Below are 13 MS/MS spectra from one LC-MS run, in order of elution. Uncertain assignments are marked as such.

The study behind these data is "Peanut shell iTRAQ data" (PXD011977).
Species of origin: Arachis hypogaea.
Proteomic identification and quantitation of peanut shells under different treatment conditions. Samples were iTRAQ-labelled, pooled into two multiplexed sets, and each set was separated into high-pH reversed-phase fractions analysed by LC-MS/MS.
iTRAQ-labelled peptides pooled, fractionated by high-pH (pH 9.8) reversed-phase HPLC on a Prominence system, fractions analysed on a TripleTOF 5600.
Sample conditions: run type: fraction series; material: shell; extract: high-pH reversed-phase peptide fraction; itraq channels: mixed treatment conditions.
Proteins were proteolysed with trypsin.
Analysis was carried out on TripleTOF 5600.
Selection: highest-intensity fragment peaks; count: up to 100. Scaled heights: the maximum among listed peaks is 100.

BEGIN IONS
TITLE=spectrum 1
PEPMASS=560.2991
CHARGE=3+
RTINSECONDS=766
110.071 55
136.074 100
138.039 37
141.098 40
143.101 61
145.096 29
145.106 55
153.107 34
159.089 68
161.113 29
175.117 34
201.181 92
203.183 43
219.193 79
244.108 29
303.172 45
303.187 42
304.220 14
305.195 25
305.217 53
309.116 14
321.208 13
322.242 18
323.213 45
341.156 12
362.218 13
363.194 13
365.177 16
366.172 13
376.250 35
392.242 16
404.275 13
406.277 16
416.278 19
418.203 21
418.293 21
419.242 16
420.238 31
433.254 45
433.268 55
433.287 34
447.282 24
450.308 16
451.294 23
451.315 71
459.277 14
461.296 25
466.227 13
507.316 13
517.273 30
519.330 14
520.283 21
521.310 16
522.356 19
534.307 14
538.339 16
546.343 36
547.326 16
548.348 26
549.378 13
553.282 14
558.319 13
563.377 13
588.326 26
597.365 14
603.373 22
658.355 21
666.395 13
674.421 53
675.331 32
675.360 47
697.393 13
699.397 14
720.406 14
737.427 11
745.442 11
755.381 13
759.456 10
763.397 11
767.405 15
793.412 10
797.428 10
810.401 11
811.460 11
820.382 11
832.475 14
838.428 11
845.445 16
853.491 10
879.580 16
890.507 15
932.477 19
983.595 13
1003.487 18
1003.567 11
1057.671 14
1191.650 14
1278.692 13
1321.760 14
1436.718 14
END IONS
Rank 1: [iTRAQ8plex]-QIQASGISAVDAGR isolated at M+2, 0.99
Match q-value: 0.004
Residues whose order the peaks leave open: G6-I7, A12-G13
Peak labels: 175.117: y1, 303.172: y3, 418.203: y4, 433.268: b1, 517.273: y5, 546.343: b2, 588.326: y6, 674.421: b3, 675.331: y7, 745.442: b4, 832.475: b5, 845.445: y9, 932.477: y10, 1003.487: y11

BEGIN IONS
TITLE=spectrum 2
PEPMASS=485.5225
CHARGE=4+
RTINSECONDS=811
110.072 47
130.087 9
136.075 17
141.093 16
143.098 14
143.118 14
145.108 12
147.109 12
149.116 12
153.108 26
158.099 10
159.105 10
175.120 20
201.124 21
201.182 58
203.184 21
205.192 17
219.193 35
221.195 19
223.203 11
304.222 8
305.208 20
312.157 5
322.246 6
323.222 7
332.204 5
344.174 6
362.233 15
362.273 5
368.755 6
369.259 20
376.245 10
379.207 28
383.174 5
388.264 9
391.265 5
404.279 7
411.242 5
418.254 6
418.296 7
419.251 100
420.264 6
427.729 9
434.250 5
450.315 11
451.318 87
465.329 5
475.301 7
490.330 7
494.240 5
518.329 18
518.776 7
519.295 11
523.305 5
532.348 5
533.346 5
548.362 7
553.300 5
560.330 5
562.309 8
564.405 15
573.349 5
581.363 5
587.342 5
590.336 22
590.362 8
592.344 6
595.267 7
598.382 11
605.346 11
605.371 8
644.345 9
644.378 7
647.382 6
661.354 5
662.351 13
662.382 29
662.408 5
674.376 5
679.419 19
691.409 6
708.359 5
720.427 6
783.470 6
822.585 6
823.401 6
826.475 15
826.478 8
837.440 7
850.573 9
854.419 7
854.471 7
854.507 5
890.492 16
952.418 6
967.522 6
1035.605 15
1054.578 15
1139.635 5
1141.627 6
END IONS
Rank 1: [iTRAQ8plex]-K[iTRAQ8plex]LHEDLTN[Deamidated]GFR, 0.90; or [iTRAQ8plex]-NVYK[iTRAQ8plex]M[Oxidation]MPK[iTRAQ8plex], 0.10
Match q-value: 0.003
Residues whose order the peaks leave open: G9-F10
Peak labels for the leading candidate: 110.072: Imm-H, 175.120: y1, 305.208: cleaved tag, 369.259: b1²⁺, 379.207: y3, 411.242: b5³⁺, 494.240: y4, 595.267: y5, 708.359: y6, 822.585: a2, 823.401: y7, 850.573: b2, 952.418: y8

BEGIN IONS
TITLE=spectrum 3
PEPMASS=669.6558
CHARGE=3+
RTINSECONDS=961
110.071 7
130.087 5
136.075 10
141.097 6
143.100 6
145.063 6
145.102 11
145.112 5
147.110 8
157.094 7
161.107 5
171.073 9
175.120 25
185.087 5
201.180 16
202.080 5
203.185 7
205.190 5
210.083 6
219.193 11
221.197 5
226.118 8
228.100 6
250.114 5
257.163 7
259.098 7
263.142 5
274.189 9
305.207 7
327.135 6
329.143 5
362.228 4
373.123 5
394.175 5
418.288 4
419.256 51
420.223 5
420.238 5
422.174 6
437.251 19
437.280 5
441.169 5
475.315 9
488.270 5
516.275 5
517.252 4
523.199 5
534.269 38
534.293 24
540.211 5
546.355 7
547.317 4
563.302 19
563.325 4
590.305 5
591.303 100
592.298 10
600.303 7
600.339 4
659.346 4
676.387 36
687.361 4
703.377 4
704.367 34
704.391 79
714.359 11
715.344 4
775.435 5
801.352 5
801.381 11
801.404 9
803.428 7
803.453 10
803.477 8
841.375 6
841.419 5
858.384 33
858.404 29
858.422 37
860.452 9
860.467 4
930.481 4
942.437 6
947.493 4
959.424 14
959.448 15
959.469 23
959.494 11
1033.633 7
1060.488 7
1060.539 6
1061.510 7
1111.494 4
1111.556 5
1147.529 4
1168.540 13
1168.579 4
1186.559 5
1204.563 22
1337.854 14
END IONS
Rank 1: [iTRAQ8plex]-NN[Deamidated]GIVGSTTGSNYYVR, 0.95
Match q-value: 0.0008
Residues whose order the peaks leave open: none
Peak labels: 136.075: Imm-Y, 145.063: int GS, 157.094: int VG, 175.120: y1, 202.080: int SN, 257.163: y2-NH3, 259.098: int GSN, 263.142: int YV, 274.189: y2, 305.207: cleaved tag, 327.135: int YY, 419.256: b1, 420.223: y3-NH3, 437.251: y3, 441.169: int NYY, 516.275: b2-H2O, 517.252: b2-NH3, 534.293: b2, 563.302: a3, 591.303: b3, 592.298: b3 13C, 600.303: y4, 676.387: a4, 687.361: b4-NH3, 704.391: b4, 714.359: y5, 801.381: y6, 803.453: b5, 841.375: y7-NH3, 858.404: y7, 860.467: b6, 930.481: b7-NH3, 942.437: y8-NH3, 947.493: b7, 959.448: y8, 1060.488: y9, 1147.529: y10, 1186.559: y11-H2O, 1204.563: y11

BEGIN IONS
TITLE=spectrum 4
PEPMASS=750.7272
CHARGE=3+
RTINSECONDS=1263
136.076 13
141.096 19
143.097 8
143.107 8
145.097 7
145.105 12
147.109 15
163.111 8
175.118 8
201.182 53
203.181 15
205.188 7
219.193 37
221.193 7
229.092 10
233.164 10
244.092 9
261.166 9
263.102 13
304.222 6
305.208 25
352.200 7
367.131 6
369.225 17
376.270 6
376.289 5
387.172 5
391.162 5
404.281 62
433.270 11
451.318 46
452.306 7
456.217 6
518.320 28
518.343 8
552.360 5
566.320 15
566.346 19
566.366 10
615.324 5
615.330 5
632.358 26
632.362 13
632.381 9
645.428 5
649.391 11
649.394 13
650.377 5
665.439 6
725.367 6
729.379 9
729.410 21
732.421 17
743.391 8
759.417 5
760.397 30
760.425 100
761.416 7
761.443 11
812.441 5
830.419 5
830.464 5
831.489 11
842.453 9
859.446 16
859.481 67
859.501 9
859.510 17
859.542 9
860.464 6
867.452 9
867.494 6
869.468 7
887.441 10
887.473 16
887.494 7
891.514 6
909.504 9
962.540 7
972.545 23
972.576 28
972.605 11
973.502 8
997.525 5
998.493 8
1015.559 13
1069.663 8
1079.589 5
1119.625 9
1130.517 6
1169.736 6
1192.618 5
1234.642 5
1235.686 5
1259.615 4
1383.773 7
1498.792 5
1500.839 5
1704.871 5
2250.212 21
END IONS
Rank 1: [iTRAQ8plex]-VNNQVLFDQGTYDK[iTRAQ8plex] isolated at M+1, 0.98
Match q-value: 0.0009
Residues whose order the peaks leave open: none
Peak labels: 136.076: Imm-Y, 305.208: cleaved tag, 376.289: a1, 391.162: int FDQ, 404.281: b1, 451.318: y1, 456.217: int NNQV, 518.320: b2, 566.346: y2, 615.330: b3-NH3, 632.362: b3, 729.410: y3, 732.421: a4, 743.391: b4-NH3, 760.425: b4, 761.416: b4 13C, 812.441: y4-H2O, 830.464: y4, 831.489: a5, 842.453: b5-NH3, 859.501: b5, 869.468: y5-H2O, 887.473: y5, 972.576: b6, 997.525: y6-H2O, 998.493: y6-NH3, 1015.559: y6, 1119.625: b7, 1234.642: b8, 1259.615: y8-H2O

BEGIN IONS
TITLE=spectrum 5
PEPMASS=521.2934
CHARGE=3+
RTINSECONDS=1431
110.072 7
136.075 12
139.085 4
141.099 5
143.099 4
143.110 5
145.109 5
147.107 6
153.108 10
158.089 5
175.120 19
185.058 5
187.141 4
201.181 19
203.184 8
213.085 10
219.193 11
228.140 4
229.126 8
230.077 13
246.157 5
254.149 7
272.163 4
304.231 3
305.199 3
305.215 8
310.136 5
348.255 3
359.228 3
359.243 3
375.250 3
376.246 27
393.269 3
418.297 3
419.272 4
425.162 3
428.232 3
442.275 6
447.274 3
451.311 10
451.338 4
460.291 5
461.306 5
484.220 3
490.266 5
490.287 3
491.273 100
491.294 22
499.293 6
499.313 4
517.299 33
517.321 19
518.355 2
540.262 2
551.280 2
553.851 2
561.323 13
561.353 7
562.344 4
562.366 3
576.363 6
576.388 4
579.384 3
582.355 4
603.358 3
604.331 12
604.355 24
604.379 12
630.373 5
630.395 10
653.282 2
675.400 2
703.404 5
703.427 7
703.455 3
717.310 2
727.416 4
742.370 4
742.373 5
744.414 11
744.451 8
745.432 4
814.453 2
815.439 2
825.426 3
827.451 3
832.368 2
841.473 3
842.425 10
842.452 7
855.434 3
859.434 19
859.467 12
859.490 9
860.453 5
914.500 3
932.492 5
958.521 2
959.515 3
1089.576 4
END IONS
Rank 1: [iTRAQ8plex]-ADLVN[Deamidated]NLGTIAR, 0.60; or [iTRAQ8plex]-ADLVNN[Deamidated]LGTIAR, 0.35
Peak labels for the leading candidate: 158.089: y1-NH3, 175.120: y1, 229.126: y2-NH3, 230.077: int N[Deamidated]N, 246.157: y2, 254.149: int LGT-H2O, 272.163: int LGT, 305.215: cleaved tag, 348.255: a1, 359.243: y3, 376.246: b1, 442.275: y4-H2O, 460.291: y4, 491.273: b2, 499.293: y5-H2O, 517.299: y5, 576.363: a3, 604.355: b3, 630.395: y6, 703.427: b4, 727.416: y7-NH3, 744.451: y7, 841.473: y8-H2O, 842.425: y8-NH3, 859.467: y8, 914.500: b6-H2O, 932.492: b6, 958.521: y9

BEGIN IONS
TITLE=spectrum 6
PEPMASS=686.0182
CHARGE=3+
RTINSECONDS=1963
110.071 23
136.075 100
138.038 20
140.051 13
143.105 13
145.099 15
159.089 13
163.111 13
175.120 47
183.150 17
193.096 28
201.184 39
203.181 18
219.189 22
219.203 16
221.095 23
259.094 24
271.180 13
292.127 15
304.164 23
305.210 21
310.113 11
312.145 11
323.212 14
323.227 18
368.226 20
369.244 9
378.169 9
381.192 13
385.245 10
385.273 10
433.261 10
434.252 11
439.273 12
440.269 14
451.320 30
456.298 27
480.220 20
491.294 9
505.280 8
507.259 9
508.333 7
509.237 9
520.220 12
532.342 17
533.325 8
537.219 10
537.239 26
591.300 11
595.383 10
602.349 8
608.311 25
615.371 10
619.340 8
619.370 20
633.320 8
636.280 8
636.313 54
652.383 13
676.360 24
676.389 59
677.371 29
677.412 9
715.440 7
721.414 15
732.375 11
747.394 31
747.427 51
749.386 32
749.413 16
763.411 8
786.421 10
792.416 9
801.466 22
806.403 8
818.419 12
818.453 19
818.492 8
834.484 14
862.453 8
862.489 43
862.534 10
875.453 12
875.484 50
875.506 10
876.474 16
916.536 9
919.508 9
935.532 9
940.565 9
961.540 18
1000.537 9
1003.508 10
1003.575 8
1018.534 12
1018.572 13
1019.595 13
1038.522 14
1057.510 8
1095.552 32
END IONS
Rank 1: NLDHGVLLVGYGAAGYAPIR, 0.99
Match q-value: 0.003
Residues whose order the peaks leave open: N1-H4, P18-I19
Peak labels: 110.071: Imm-H, 136.075: Imm-Y, 175.120: y1, 193.096: int GY-CO, 221.095: int GY, 271.180: y2-NH3, 292.127: int YGA, 310.113: int DHG, 368.226: y3-NH3, 385.245: y3, 439.273: y4-NH3, 456.298: y4, 480.220: b4, 520.220: b5-NH3, 537.239: b5, 591.300: b11²⁺, 602.349: y5-NH3, 608.311: a6, 619.370: y5, 636.313: b6, 676.389: y6, 732.375: b7-NH3, 747.427: y7, 749.386: b7, 792.416: b16-NH3²⁺, 818.453: y8, 834.484: a8, 862.489: b8, 875.484: y9, 876.474: b18-NH3²⁺, 961.540: b9, 1000.537: b10-H2O, 1018.572: b10, 1038.522: y10, 1095.552: y11

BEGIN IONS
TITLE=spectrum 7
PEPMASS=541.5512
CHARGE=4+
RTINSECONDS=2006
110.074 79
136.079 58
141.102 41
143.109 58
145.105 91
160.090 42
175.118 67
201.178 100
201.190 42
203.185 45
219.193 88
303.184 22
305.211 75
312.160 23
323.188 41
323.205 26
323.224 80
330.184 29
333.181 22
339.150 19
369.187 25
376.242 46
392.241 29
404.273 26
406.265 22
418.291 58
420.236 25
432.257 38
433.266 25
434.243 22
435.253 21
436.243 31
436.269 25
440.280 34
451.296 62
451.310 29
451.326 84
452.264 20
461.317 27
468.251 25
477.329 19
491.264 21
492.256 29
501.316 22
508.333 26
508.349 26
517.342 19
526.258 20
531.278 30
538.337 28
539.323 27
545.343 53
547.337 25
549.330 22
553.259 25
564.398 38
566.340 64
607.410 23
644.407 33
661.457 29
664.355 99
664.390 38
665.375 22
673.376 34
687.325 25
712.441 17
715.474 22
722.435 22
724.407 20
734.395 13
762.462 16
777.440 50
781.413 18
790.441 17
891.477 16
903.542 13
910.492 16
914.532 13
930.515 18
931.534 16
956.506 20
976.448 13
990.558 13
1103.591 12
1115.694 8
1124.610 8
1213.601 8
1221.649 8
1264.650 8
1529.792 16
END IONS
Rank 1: [iTRAQ8plex]-EIEGGTVLESQAVLVASR isolated at M+1, 0.85
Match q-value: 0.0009
Residues whose order the peaks leave open: E3-G5, S10-Q11, A16-S17
Peak labels: 175.118: y1, 305.211: cleaved tag, 333.181: y3, 406.265: a1, 432.257: y4, 434.243: b1, 545.343: y5, 547.337: b2, 644.407: y6, 715.474: y7, 790.441: b5, 891.477: b6, 930.515: y9, 990.558: b7, 1103.591: b8

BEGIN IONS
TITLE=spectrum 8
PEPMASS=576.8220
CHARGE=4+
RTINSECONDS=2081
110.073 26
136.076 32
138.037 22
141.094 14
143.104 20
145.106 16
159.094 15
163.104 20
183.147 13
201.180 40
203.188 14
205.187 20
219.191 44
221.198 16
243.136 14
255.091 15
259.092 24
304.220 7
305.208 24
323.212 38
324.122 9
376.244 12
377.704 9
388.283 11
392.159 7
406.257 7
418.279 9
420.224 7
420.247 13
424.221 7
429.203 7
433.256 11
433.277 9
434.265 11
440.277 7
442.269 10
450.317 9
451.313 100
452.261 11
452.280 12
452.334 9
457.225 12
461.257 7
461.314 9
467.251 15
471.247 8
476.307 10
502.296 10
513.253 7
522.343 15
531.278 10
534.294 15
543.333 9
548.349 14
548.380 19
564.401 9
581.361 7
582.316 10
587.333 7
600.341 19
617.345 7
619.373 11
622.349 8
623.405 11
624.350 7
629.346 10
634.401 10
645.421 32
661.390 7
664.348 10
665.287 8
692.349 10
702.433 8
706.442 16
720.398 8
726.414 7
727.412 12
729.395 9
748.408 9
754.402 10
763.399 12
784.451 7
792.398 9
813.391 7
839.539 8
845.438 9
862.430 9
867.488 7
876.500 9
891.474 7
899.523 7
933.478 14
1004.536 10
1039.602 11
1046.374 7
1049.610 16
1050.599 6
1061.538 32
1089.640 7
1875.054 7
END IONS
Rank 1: [iTRAQ8plex]-QSVENAAGLEELLPPK[iTRAQ8plex] isolated at M+1, 0.99
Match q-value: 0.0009
Residues whose order the peaks leave open: S2-V3, L9-L13
Peak labels: 305.208: cleaved tag, 323.212: y3²⁺, 433.277: b1, 451.313: y1, 502.296: b2-H2O, 548.380: y2, 619.373: b3, 645.421: y3, 748.408: b4, 845.438: b5-NH3, 862.430: b5, 933.478: b6, 1004.536: b7, 1061.538: b8

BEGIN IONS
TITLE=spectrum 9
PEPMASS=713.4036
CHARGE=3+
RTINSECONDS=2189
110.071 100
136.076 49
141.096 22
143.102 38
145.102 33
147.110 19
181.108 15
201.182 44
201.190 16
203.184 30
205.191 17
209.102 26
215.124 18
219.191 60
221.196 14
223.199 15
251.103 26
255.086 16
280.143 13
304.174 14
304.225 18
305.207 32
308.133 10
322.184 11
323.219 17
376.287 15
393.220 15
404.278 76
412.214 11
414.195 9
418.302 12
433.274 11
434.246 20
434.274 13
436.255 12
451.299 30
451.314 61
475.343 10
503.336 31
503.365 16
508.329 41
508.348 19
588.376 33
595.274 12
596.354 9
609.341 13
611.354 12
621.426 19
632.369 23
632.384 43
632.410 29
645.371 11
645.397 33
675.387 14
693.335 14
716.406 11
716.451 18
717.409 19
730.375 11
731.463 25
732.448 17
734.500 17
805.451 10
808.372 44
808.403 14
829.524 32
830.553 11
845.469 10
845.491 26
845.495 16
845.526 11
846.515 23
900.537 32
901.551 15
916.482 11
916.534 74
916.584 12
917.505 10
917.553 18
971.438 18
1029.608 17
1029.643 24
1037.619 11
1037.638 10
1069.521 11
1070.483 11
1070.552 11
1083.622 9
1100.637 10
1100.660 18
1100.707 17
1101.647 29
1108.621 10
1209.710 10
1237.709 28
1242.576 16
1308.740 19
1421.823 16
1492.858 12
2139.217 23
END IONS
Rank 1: [iTRAQ8plex]-VVEVNALAHALAGHK[iTRAQ8plex] isolated at M+1, 0.90
Residues whose order the peaks leave open: none
Peak labels: 110.071: Imm-H, 280.143: int AHA, 305.207: cleaved tag, 322.184: int LAH, 376.287: a1, 393.220: int ALAH, 404.278: b1, 414.195: int EVNA, 434.274: y1-NH3, 451.314: y1, 475.343: a2, 503.336: b2, 588.376: y2, 611.354: y9²⁺, 632.384: b3, 645.397: y3, 716.451: y4, 731.463: b4, 829.524: y5, 845.495: b5, 900.537: y6, 901.551: y6 13C, 916.534: b6, 1029.608: b7, 1037.619: y7, 1083.622: b8-NH3, 1100.660: b8, 1101.647: b8 13C, 1108.621: y8, 1209.710: a9, 1237.709: b9, 1308.740: b10, 1421.823: b11, 1492.858: b12

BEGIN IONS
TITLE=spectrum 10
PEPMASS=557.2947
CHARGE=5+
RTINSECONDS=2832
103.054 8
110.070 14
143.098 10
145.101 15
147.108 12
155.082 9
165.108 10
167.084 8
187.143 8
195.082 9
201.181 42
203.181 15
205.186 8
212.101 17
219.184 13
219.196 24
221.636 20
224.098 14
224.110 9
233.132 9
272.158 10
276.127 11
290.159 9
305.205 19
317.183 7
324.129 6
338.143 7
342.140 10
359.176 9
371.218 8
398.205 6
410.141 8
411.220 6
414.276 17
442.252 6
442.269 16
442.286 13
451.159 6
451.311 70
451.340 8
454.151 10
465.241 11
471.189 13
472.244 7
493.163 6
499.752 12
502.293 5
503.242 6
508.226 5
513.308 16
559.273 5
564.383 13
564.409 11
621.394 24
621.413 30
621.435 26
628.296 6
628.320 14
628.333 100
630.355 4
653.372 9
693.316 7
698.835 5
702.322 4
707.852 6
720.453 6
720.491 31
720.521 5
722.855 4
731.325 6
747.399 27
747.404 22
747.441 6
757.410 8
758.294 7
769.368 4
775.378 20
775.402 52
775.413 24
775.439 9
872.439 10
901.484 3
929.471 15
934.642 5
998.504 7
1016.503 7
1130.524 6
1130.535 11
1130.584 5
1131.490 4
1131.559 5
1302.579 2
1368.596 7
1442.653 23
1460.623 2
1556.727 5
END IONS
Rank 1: [iTRAQ8plex]-HADFPGSNN[Deamidated]GTGLFQTIVGLK[iTRAQ8plex], 0.85; or [iTRAQ8plex]-HADFPGSN[Deamidated]NGTGLFQTIVGLK[iTRAQ8plex], 0.05
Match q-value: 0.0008
Residues whose order the peaks leave open: N9-G10, L13-Q15, T16-I17
Peak labels for the leading candidate: 110.070: Imm-H, 155.082: int PG, 221.636: b1²⁺, 272.158: int TGL, 305.205: cleaved tag, 414.276: a1, 442.269: b1, 451.311: y1, 465.241: b6²⁺, 499.752: b7-H2O²⁺, 513.308: b2, 564.409: y2, 621.413: y3, 628.333: b3, 693.316: b11-H2O²⁺, 702.322: b11²⁺, 720.491: y4, 747.404: a4, 757.410: b4-H2O, 775.402: b4, 872.439: b5, 901.484: a6, 929.471: b6, 934.642: y6, 998.504: b7-H2O, 1016.503: b7, 1130.535: b8, 1302.579: b10, 1442.653: b12-H2O, 1460.623: b12, 1556.727: b13-NH3

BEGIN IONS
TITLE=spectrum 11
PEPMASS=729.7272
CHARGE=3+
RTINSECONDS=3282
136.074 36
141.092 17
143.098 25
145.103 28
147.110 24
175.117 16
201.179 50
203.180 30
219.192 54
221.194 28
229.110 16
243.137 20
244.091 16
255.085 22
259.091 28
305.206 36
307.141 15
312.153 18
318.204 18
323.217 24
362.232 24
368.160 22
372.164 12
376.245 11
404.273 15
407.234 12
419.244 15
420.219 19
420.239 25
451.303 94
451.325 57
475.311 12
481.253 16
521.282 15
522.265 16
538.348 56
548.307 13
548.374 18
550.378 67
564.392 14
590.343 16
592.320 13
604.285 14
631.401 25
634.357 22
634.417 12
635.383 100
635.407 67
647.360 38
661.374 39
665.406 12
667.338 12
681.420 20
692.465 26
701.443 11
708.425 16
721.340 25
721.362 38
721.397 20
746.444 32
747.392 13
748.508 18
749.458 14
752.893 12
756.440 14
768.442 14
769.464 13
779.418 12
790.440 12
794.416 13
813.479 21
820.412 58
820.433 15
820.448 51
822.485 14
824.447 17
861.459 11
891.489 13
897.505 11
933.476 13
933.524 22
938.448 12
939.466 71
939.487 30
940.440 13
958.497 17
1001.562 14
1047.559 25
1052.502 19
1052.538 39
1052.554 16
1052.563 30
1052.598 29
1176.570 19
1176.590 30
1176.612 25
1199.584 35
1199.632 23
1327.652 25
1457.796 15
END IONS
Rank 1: [iTRAQ8plex]-DTAEVINELESMVK[iTRAQ8plex] isolated at M+1, 0.90
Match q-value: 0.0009
Residues whose order the peaks leave open: none
Peak labels: 420.239: b1, 451.325: y1, 521.282: b2, 550.378: y2, 592.320: b3, 681.420: y3, 721.362: b4, 768.442: y4, 820.433: b5, 824.447: y12-H2O²⁺, 897.505: y5, 933.524: b6, 1047.559: b7, 1176.612: b8

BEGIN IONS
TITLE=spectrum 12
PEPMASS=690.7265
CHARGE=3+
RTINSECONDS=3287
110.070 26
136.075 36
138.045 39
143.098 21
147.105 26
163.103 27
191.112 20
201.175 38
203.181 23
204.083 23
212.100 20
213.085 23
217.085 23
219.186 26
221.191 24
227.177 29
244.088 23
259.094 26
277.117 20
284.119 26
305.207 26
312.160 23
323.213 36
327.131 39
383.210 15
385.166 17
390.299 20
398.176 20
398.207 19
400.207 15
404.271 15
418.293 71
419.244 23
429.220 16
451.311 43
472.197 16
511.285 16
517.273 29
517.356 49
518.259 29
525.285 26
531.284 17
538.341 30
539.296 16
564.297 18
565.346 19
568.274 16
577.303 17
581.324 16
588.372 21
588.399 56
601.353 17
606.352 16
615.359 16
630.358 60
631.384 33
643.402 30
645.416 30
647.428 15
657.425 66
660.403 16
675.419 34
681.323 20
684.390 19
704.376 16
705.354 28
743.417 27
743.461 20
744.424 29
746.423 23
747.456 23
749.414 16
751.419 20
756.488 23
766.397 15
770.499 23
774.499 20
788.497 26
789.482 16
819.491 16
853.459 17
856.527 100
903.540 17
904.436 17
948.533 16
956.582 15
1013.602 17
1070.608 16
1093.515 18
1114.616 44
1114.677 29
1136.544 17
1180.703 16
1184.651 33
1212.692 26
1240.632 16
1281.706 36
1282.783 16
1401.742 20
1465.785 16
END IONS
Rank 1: [iTRAQ8plex]-LVASLPDGGVLLLENVR isolated at M+1, 0.85
Residues whose order the peaks leave open: D7-G9, E14-R17
Peak labels: 305.207: cleaved tag, 327.131: int PDGG, 390.299: a1, 418.293: b1, 517.273: y4, 517.356: b2, 588.399: b3, 630.358: y5, 647.428: a4, 657.425: b4-H2O, 675.419: b4, 684.390: parent-H2O³⁺, 743.461: y6, 770.499: b5-H2O, 788.497: b5, 856.527: y7, 1114.616: b9, 1184.651: y11, 1281.706: y12

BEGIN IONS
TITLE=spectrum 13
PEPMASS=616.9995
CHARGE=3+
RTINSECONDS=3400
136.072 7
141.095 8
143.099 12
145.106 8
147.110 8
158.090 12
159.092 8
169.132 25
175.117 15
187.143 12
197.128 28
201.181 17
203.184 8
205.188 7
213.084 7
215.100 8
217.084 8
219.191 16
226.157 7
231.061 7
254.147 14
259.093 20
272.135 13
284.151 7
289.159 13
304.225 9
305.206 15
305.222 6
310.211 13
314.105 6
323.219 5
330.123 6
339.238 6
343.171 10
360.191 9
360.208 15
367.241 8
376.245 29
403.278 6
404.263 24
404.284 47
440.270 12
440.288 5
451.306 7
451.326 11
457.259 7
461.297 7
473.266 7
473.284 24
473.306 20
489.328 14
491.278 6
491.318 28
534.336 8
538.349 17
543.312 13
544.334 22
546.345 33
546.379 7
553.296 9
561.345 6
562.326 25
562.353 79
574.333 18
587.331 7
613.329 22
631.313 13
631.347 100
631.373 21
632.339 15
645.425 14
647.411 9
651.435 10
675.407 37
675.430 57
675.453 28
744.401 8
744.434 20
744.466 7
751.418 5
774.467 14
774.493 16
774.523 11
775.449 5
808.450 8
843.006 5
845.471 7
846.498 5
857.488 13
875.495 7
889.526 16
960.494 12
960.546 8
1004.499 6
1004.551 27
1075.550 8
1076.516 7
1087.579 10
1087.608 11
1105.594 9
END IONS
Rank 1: [iTRAQ8plex]-VSALVN[Deamidated]DTIGTLAGGR, 0.99
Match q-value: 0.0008
Residues whose order the peaks leave open: none
Peak labels: 158.090: y1-NH3, 175.117: y1, 215.100: int VN[Deamidated], 217.084: int DT, 231.061: int N[Deamidated]D, 272.135: y3-NH3, 289.159: y3, 305.206: cleaved tag, 330.123: int VN[Deamidated]D, 343.171: y4-NH3, 360.191: y4, 404.284: b1, 473.284: y5, 473.306: b2-H2O, 491.318: b2, 534.336: a3, 544.334: b3-H2O, 562.353: b3, 574.333: y6, 613.329: y7-H2O, 631.347: y7, 632.339: y7 13C, 675.430: b4, 744.434: y8, 774.493: b5, 845.471: y9, 889.526: b6, 960.494: y10, 1004.551: b7, 1075.550: y11, 1087.608: b8-H2O, 1105.594: b8